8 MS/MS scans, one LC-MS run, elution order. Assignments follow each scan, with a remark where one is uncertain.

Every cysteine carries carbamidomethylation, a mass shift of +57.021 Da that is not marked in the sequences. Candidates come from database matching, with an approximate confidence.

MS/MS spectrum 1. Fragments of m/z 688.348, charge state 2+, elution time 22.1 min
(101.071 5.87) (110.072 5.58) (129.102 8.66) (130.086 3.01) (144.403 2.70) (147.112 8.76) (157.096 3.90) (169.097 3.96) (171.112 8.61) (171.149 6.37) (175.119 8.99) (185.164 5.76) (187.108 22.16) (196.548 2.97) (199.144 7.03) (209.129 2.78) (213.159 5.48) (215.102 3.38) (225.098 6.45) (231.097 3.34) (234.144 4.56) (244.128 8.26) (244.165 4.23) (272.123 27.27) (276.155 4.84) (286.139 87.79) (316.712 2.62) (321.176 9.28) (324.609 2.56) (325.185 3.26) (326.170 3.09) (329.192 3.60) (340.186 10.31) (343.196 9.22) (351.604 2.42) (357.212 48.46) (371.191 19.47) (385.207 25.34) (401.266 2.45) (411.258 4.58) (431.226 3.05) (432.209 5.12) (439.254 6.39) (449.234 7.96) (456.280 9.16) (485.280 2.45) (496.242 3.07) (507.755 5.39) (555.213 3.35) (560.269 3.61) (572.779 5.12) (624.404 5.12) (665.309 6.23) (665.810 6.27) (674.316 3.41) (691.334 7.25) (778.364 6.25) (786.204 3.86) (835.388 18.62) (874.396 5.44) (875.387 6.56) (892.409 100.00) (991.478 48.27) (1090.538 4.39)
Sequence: IGDVVGGSNQQSSK
Confidence in the match: high
Order taken from the database: I1-G2, N9-Q10
Marked peaks: imm Q = 101.071 | y1-H2O = 129.102 | y1-NH3 = 130.086 | y1 = 147.112 | internal VG = 157.096 | b2 = 171.112 | internal VV-CO = 171.149 | internal DV-CO = 187.108 | internal VV = 199.144 | internal DV = 215.102 | y2 = 234.144 | internal GDV = 272.123 | b3 = 286.139 | y3 = 321.176 | a4 = 357.212 | internal GDVV = 371.191 | b4 = 385.207 | y4-H2O = 431.226 | y4-NH3 = 432.209 | y4 = 449.234 | y10++ = 496.242 | y5-NH3 = 560.269 | y6 = 691.334 | y7 = 778.364 | y8 = 835.388 | y9-H2O = 874.396 | y9-NH3 = 875.387 | y9 = 892.409 | y10 = 991.478 | y11 = 1090.538

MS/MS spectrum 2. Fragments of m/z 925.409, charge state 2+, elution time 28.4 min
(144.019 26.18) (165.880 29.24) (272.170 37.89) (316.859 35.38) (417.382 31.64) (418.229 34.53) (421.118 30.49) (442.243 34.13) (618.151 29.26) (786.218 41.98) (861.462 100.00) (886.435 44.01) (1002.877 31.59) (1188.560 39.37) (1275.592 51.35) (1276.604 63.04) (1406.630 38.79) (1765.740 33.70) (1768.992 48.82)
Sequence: GGSNQMSGSSAGLDNNTPR
Confidence in the match: high
Order taken from the database: G1-Q5, G8-A11, G12-T17, P18-R19
Marked peaks: y2 = 272.170 | y8 = 886.435 | y12 = 1188.560 | y13 = 1275.592 | y13 isotope = 1276.604 | y14 = 1406.630

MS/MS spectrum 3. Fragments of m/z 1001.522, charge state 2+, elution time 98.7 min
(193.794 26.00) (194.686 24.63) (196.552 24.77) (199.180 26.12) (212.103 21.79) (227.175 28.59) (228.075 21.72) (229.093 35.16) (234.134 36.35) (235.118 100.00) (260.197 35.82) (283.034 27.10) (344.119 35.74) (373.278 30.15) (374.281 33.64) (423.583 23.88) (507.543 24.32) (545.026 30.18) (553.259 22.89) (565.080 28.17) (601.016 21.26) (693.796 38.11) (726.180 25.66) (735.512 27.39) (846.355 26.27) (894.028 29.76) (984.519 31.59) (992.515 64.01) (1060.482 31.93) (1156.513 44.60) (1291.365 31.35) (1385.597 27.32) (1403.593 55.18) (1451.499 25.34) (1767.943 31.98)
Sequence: HPNYNGYTINNDILLIK
Confidence in the match: high
Order taken from the database: H1-P2, N3-Y7, T8-I9, N10-D12, I16-K17
Marked peaks: internal IL-CO = 199.180 | internal PN = 212.103 | internal IL = 227.175 | internal NN = 229.093 | b2 = 235.118 | y2 = 260.197 | internal NND = 344.119 | y3 = 373.278 | b12-NH3++ = 693.796 | b7 = 846.355 | p-H2O++ = 992.515 | b9 = 1060.482 | b10-H2O = 1156.513 | b12-H2O = 1385.597 | b12 = 1403.593 | y15 = 1767.943

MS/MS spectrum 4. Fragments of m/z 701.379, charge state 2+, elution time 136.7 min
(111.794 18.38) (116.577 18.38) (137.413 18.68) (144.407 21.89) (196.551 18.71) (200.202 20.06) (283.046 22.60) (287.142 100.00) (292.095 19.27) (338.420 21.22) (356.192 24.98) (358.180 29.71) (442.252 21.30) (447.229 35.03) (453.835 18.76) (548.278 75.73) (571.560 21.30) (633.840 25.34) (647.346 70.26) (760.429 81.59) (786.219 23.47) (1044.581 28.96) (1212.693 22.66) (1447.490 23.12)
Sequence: (+42.01)-MLAGNILVTGTNR
Confidence in the match: very high
Order taken from the database: M1-L2, G4-I6, G10-R13
Marked peaks: b2 = 287.142 | internal LAGN = 356.192 | b3 = 358.180 | y4 = 447.229 | y5 = 548.278 | y6 = 647.346 | y7 = 760.429 | y10 = 1044.581

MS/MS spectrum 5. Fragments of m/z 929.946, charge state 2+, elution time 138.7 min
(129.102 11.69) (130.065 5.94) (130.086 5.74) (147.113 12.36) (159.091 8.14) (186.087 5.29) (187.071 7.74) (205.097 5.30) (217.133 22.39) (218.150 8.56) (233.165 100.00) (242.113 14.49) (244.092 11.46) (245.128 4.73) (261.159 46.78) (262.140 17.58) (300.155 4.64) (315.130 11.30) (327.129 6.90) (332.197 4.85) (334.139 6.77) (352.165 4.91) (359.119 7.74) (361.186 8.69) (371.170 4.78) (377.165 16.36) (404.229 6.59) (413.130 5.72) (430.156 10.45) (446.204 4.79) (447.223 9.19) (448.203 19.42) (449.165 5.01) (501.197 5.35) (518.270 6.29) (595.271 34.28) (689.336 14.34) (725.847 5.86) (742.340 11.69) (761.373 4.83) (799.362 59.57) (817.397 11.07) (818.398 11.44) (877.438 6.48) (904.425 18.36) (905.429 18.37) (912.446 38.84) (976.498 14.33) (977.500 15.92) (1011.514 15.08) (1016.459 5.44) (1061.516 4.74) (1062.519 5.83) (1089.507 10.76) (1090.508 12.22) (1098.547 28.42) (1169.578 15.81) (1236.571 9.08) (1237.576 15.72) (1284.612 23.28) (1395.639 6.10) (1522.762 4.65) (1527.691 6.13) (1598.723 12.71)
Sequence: FIADQDASVIGFFADDK
Confidence in the match: very high
Order taken from the database: F1-I2
Marked peaks: y1-H2O = 129.102 | y1-NH3 = 130.086 | y1 = 147.113 | internal AD = 187.071 | internal GF = 205.097 | a2 = 233.165 | internal DQ = 244.092 | b2 = 261.159 | y2 = 262.140 | internal IAD = 300.155 | internal ADQ = 315.130 | b3 = 332.197 | internal FAD = 334.139 | internal GFF = 352.165 | internal DQD = 359.119 | y3 = 377.165 | internal ADQD = 430.156 | b4 = 447.223 | y4 = 448.203 | internal FADD = 449.165 | y5 = 595.271 | y6 = 742.340 | y7 = 799.362 | y8 = 912.446 | y9 = 1011.514 | y10 = 1098.547 | y11 = 1169.578 | y12 = 1284.612 | y13-NH3 = 1395.639 | y14 = 1527.691 | y15 = 1598.723

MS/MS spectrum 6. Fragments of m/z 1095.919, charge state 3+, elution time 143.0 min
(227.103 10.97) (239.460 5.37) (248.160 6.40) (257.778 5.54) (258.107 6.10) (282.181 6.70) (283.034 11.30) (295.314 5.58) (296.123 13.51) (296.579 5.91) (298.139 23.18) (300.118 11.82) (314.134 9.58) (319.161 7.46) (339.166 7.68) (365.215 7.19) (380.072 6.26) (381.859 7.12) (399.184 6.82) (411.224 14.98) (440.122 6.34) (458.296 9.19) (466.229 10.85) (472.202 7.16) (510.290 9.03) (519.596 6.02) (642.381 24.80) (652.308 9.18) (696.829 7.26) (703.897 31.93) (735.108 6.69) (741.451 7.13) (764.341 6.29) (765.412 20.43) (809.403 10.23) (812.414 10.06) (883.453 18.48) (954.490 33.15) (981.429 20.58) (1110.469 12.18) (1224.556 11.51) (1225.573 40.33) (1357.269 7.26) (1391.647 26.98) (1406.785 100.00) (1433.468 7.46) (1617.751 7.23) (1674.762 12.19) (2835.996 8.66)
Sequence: QEVDVQIAAPAELVTESVPPAAVTEVPSPLTK
Confidence in the match: high
Order taken from the database: Q1-E2, V3-D4, V5-I7, P10-V18, P19-E25, P27-S28, P29-L30, T31-K32
Marked peaks: y2 = 248.160 | b2 = 258.107 | internal PAE = 298.139 | b3-H2O = 339.166 | internal VPPA = 365.215 | internal PAEL = 411.224 | y4 = 458.296 | b4 = 472.202 | internal PAELV = 510.290 | y6 = 642.381 | y14++ = 703.897 | y7 = 741.451 | b7 = 812.414 | b8 = 883.453 | b9 = 954.490 | y14 = 1406.785
Apparently also in the isolation window: KSDLFQDDLYPDTAGPEPALEAEEWFDGK, 3+, precursor 1095.17. Ions: y3 = 319.161 | y4 = 466.229 | y5 = 652.308 | y8 = 981.429 | y9 = 1110.469 | b10 = 1225.573 | y12 = 1391.647 | y15 = 1674.762

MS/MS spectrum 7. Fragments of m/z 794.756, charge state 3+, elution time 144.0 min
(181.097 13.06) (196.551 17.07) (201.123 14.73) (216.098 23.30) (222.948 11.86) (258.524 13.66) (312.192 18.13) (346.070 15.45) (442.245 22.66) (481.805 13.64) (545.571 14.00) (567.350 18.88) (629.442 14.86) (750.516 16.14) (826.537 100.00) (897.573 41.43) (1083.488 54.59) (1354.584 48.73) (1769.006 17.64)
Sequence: SAGVAFHSYYMASIAPTLLAALK
Confidence in the match: low
Marked peaks: internal SI = 201.123 | b3 = 216.098 | internal PTL = 312.192 | internal PTLLAA = 567.350 | y8 = 826.537 | y9 = 897.573 | b10 = 1083.488 | b13-H2O = 1354.584

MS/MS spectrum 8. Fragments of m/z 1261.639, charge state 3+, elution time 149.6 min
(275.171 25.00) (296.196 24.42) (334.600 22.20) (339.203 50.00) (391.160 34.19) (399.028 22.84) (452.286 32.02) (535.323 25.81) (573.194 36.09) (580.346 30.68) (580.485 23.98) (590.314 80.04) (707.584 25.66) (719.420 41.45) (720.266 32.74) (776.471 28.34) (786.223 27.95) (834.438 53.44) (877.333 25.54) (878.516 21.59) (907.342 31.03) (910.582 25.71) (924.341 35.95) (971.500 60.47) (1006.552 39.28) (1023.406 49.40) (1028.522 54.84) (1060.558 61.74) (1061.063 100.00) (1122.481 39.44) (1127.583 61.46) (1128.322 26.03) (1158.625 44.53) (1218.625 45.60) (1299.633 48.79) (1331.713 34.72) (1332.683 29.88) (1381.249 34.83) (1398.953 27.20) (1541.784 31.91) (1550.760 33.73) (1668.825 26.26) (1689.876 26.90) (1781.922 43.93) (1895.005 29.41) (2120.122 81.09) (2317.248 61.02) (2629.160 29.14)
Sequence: AGDSEMFDAVVLTMPVPQILQLQGDVGHMLSVEQK
Confidence in the match: high
Order taken from the database: A1-A9, L12-M14, P15-V16, P17-Q18, Q21-Q23, G24-D25, M29-L30, S31-E33, Q34-K35
Marked peaks: y2 = 275.171 | internal PQI = 339.203 | internal PQIL = 452.286 | internal PVPQI = 535.323 | b6-H2O = 573.194 | internal PQILQ = 580.346 | y5 = 590.314 | b7-H2O = 720.266 | y7 = 834.438 | b9 = 924.341 | y8 = 971.500 | b10 = 1023.406 | y9 = 1028.522 | y19++ = 1060.558 | y19++ isotope = 1061.063 | b11 = 1122.481 | y10 = 1127.583 | y21++ = 1158.625 | y12 = 1299.633 | y15 = 1668.825 | y16 = 1781.922 | y17 = 1895.005 | y19 = 2120.122

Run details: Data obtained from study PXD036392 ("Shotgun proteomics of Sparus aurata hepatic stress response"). Species sampled: Sparus aurata. Liver proteins extracted in urea/thiourea/CHAPS, cleaned up, SP3 digestion with Trypsin/LysC; 500 ng peptides on nanoLC (50 cm C18 EASY-Spray) coupled to Q Exactive, positive-mode DDA top-10 HCD, label-free. For digestion, trypsin was used. What were the spectra measured on? Q Exactive.